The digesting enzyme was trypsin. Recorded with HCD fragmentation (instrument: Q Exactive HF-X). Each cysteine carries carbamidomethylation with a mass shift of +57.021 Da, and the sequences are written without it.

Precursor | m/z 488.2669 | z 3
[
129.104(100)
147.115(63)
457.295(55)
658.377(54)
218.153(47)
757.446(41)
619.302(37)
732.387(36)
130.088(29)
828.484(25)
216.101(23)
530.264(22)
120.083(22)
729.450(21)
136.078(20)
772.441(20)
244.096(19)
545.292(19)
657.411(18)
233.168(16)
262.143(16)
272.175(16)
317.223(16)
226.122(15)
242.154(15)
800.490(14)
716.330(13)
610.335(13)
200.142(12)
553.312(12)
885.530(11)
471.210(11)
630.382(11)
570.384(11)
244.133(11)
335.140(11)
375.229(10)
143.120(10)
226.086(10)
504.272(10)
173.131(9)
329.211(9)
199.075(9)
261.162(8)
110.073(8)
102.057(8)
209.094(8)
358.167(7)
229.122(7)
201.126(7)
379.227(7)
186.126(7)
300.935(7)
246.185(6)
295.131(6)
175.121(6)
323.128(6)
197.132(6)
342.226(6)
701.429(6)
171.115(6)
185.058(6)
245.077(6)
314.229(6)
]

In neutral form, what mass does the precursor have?
M = (m/z − 1.00728) × 3 = 1461.779 Da.

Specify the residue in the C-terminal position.
Arginine, written R.

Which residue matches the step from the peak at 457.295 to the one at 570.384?
The gap amounts to 113.089; the matching residue is leucine or isoleucine (L/I) at residue mass 113.084.

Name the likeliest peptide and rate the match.
DKNGYLDSLGKPR (near certain, 99%)

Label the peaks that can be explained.
- y1, 175.121
- y2, 272.175
- y4, 457.295
- y5, 570.384
- y6, 657.411
- y6^2, 329.211
- y7, 772.441
- y8, 885.530
- y10^2, 553.312
- y11^2, 610.335
- b2, 244.133
- b2-H2O, 226.122
- imm(Y), 136.078

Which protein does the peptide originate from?
Flotillin (CKN69_01455, A0A2R7ZYP2, Carnobacterium divergens), residues 188 to 200 (shared; other genes: 2).